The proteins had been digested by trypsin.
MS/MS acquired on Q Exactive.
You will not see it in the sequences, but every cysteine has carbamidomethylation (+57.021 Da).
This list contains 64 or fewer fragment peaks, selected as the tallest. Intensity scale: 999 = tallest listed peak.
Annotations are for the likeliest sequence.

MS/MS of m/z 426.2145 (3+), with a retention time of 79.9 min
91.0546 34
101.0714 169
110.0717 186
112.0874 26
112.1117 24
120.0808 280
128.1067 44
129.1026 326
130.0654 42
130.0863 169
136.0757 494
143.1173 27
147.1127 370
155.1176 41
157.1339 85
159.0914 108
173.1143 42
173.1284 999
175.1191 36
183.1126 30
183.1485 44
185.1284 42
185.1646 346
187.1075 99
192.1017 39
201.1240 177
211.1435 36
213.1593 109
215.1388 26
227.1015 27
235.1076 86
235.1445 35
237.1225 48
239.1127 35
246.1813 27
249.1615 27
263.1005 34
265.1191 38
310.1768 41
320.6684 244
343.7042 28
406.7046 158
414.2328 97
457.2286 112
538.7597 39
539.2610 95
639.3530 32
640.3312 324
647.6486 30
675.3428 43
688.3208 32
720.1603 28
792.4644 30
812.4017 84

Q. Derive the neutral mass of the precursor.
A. Result 1275.622 Da; calc: (m/z − 1.00728) × 3.

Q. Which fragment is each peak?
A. 110.0717 = imm. H; 129.1026 = y1-H2O; 130.0863 = y1-NH3; 136.0757 = imm. Y; 147.1127 = y1; 159.0914 = imm. W; 173.1284 = a2; 183.1126 = b2-H2O; 201.1240 = b2; 237.1225 = internal YT-CO; 239.1127 = internal TH; 246.1813 = y2; 265.1191 = internal YT; 406.7046 = y6^2; 457.2286 = y7^2; 538.7597 = y8^2; 675.3428 = y5; 812.4017 = y6

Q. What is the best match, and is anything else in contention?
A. {"TVYTHNEWVK": 0.99}

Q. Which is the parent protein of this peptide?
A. Uncharacterized protein (THAPSDRAFT_4820, B8C0D9, Thalassiosira pseudonana), residues 71 to 80.

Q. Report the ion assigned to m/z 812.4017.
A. m/z 812.4017 is due to y6, that is, the last 6 residues (HNEWVK), charge 1+.